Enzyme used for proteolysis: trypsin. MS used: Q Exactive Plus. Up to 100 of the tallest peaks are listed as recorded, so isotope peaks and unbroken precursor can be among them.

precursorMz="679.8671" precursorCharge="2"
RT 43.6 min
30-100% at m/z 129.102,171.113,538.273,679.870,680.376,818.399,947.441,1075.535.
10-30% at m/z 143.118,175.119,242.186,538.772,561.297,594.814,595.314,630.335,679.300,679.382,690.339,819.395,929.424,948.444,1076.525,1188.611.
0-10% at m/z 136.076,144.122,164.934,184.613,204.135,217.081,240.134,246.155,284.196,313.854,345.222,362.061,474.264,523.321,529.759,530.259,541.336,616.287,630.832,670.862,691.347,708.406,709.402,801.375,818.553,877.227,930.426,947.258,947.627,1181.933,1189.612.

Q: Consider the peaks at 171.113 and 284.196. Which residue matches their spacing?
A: The match is leucine or isoleucine (L/I): gap 113.083, residue mass 113.084.

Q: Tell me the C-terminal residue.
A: Arginine, R.

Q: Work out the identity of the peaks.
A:
ion	m/z
y1	175.119
y2	246.155
y3	345.222
y4	474.264
y5	561.297
y6	690.339
y7	818.399
y8	947.441
y9	1075.535
y9++	538.273
y10	1188.611
y10++	594.814
y11++	630.335
b2	171.113
b3	284.196
b5	541.336
y7-NH3	801.375
y8-H2O	929.424
y9-NH3++	529.759
b5-H2O	523.321
a2	143.118
prec-H2O++	670.862
prec++	679.870
internal-ES	217.081
internal-IK	242.186
a2 13C	144.122
y9-NH3++ 13C	530.259
y9++ 13C	538.772
y10++ 13C	595.314
y11++ 13C	630.832
prec++ 13C	680.376
y6 13C	691.347
y8-H2O 13C	930.426
y8 13C	948.444
y10 13C	1189.612

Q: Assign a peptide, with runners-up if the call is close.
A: VAIKEQESEVAR (99%)

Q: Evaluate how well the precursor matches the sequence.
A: Since the calculated m/z is 679.8673, the error works out to -0.4 ppm.

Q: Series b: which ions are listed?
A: b2, b3 and b5.

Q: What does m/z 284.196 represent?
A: m/z 284.196 is identified as b3, representing the first 3 residues (VAI), charge 1+.

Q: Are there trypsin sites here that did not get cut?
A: Yes: after K4 (1 in all).